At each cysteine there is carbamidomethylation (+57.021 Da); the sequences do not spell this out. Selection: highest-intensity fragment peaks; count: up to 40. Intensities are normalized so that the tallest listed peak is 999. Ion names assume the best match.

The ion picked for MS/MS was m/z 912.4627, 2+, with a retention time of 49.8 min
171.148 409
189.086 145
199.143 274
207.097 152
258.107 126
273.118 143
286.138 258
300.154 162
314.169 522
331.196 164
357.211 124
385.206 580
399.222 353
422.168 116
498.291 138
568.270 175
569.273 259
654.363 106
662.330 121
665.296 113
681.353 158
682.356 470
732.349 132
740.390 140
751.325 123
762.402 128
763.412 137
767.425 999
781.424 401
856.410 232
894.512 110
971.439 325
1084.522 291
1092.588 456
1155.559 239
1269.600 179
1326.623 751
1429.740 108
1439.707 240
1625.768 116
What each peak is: 207.097 is y2+ +ST, 662.330 is y7+, 856.410 is y9+ +GH, 971.439 is y10+ +D, 1084.522 is y11+ +I, 1155.559 is y12+ +A, 1269.600 is y13+ +N, 1326.623 is y14+ +G, 1439.707 is y15+ +L, 1625.768 is y17+ +DA, 199.143 is b2+ +VV, 314.169 is b3+ +D, 385.206 is b4+ +A, 498.291 is b5+ +L, 740.390 is b8+ +GNA, 1429.740 is b15+, 189.086 is y2-H2O+, 569.273 is y12-H2O++, 171.148 is a2+, 357.211 is a4+, 286.138 is int(VDA), 300.154 is int(DAL), 399.222 is int(VDAL)
Suggested sequence: VVDALGNAIDGHGPITSST, probability 0.99
Elemental formula: C77H126N22O29
Precursor error: +2.6 ppm
Explained intensity: 60%
Precursor neutral mass: 1822.911 Da
Cleavage: one end was not made by the enzyme

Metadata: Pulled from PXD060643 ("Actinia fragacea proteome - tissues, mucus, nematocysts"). The origin of the sample is Actinia fragacea. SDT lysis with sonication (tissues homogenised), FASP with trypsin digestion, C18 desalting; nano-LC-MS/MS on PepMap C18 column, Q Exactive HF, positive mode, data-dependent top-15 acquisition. Conditions of this sample: extract: SDT buffer protein extract, trypsin digest. Protease for the digest: trypsin. What were the spectra measured on? Q Exactive HF.